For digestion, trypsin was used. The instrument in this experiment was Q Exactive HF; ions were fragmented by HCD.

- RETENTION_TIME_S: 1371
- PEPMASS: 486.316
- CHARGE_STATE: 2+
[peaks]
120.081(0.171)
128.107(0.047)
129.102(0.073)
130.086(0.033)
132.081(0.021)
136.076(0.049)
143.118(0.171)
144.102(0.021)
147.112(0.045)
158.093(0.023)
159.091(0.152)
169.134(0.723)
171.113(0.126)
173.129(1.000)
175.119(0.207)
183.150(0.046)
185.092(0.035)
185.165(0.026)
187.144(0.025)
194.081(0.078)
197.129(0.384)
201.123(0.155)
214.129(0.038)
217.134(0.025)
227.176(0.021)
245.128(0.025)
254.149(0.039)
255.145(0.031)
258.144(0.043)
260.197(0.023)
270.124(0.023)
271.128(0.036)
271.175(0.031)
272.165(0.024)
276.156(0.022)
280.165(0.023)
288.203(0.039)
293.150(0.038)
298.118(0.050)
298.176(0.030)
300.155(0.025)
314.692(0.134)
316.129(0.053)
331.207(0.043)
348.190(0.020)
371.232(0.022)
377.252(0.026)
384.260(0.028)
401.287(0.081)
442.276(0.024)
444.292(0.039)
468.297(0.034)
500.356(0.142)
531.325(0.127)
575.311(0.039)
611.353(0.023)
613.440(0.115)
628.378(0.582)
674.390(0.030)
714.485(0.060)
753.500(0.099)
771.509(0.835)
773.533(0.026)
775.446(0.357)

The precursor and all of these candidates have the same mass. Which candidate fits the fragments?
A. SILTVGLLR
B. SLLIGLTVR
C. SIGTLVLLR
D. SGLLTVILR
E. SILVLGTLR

Chosen: C (SIGTLVLLR). Count of matched b and y ions: 5 for A, 3 for B, 9 for C, 7 for D and 4 for E.

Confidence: very high, 99%
Assigned peaks: 175.119 is y1; 288.203 is y2; 401.287 is y3; 500.356 is y4; 613.440 is y5; 714.485 is y6; 771.509 is y7; 201.123 is b2; 258.144 is b3; 158.093 is y1-NH3; 271.175 is y2-NH3; 384.260 is y3-NH3; 753.500 is y7-H2O; 377.252 is y7-H2O++; 173.129 is a2; 143.118 is IG-CO internal; 171.113 is IG internal; 227.176 is LL internal; 371.232 is GTLV internal